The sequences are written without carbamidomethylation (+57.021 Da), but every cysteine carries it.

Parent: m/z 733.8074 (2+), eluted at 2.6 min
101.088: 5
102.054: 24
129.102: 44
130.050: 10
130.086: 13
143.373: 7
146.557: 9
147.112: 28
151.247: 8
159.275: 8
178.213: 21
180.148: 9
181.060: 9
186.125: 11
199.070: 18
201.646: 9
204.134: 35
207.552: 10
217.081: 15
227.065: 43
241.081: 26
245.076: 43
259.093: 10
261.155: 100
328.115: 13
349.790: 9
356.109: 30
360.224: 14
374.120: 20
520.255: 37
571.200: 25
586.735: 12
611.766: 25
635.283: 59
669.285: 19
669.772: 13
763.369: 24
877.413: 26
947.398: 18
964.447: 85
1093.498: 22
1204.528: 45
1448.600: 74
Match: EDEESNKDCVGGK (99%)
Modifications: only the fixed ones | Formula: C56H91N17O27S | Calculated monoisotopic mass: 1465.5991 Da | Mass error: +0.8 ppm | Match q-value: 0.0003 | Neutral mass: 1465.600 Da | Order taken from the database: none
Peak assignments: 261.155 [y3]; 964.447 [y9]; 635.283 [y6]; 1204.528 [y11-H2O]; 129.102 [y1-H2O]; 245.076 [b2]; 227.065 [b2-H2O]; 520.255 [y5]; 204.134 [y2]; 356.109 [b3-H2O]; 147.112 [y1]; 877.413 [y8]; 241.081 [internal-EE-H2O]; 611.766 [y11^2+]; 763.369 [y7]; 102.054 [a1]; 1093.498 [y10]; 374.120 [b3]; 669.285 [y12^2+]; 217.081 [a2]; 360.224 [y4]; 130.086 [y1-NH3]; 186.125 [y2-H2O]; 259.093 [internal-EE]

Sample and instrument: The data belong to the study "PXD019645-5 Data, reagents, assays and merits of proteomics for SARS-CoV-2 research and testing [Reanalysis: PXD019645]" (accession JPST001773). The proteins underwent trypsin digestion. Mass spectrometer: Orbitrap Fusion Lumos.